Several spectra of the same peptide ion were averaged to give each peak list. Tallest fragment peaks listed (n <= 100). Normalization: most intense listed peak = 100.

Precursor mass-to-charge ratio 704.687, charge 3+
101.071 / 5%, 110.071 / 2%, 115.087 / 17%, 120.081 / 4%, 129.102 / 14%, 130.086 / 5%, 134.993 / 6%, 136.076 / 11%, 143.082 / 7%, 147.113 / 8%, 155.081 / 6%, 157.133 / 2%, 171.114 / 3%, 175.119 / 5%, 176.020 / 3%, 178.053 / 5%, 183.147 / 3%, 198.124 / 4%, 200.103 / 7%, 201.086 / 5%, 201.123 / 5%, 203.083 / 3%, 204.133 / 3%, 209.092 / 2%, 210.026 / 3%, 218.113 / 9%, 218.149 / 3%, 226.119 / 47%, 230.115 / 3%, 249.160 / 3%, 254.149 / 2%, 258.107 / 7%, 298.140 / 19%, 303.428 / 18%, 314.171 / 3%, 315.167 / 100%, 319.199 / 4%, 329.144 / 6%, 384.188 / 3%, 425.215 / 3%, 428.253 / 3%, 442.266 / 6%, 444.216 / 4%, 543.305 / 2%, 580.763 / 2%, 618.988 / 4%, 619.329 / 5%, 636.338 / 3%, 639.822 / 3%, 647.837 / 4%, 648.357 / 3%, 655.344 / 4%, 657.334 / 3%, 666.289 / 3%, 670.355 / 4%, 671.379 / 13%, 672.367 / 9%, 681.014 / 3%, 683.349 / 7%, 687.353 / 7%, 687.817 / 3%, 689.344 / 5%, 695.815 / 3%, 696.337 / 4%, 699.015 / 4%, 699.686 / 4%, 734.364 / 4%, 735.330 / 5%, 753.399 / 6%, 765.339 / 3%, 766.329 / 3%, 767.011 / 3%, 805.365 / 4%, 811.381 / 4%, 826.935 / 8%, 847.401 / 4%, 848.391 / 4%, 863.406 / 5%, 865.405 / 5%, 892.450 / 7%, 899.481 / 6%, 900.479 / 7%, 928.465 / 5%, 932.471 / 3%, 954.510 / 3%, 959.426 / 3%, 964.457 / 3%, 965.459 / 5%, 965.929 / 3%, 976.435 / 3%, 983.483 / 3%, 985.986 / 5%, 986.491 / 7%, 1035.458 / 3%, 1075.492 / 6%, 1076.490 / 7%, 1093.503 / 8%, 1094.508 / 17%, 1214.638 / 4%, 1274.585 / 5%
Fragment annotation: 147.113 -> y1 | 218.149 -> y2 | 319.199 -> y3 | 619.329 -> y6 | 734.364 -> y7 | 639.822 -> y12(2+) | 689.344 -> y13(2+) | 753.399 -> y14(2+) | 826.935 -> y15(2+) | 892.450 -> y16(2+) | 618.988 -> y17(3+) | 657.334 -> y18(3+) | 681.014 -> y19(3+) | 143.082 -> b2 | 258.107 -> b3 | 329.144 -> b4 | 735.330 -> b7 | 811.381 -> b15(2+) | 983.483 -> b19(2+) | 129.102 -> y1-H2O | 130.086 -> y1-NH3 | 201.123 -> y2-NH3 | 1214.638 -> y12-CH4SO | 543.305 -> b11-H2O(2+) | 115.087 -> a2 | 230.115 -> a3 | 683.349 -> prec-CH4SO(3+) | 699.015 -> prec-NH3(3+) | 101.071 -> imm. Q | 120.081 -> imm. F
Proposed peptides:
1) AADAMFKVGVIM[Oxidation]QDKGDTAK (confident)
Mods: oxidation on M12
Monoisotopic mass: 2111.0391 Da
Source protein: Cell division coordinator CpoB (cpoB, P45955)
Protein positions: 216-235
Residues the ladder does not order: G9-Q13, G16-D17

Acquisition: Sample organism: Escherichia coli. Fragmentation used: HCD.